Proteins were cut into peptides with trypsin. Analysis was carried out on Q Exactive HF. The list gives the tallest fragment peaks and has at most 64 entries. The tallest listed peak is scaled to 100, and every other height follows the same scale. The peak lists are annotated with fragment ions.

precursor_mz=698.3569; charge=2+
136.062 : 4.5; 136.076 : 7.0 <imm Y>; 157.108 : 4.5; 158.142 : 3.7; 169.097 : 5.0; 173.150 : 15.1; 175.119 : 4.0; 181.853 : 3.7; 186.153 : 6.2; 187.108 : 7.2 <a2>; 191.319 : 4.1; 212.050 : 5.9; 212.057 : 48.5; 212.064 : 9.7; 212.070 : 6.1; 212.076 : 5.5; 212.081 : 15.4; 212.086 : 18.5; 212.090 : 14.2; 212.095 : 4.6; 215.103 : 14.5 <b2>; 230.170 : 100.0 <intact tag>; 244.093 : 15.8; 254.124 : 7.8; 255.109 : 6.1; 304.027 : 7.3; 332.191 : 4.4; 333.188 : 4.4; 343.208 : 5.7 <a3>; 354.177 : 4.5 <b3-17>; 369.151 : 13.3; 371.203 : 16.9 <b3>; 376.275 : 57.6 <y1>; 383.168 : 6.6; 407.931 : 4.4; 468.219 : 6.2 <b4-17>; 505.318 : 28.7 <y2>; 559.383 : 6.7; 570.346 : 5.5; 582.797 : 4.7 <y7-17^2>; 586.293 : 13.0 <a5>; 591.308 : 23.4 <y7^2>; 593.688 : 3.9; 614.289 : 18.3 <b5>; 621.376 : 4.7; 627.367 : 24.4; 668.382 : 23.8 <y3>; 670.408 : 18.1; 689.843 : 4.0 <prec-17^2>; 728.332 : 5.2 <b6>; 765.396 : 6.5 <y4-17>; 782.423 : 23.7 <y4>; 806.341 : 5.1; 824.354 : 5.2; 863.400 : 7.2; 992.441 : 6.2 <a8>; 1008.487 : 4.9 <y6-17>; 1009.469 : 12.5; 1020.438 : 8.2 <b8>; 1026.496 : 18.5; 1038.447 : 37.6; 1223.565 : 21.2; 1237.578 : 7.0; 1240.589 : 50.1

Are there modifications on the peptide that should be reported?
Yes. Present: a TMT 6/10/11-plex tag on K9.

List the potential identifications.
#1 VDRNENYEK[TMT6plex] (confidence 0.99)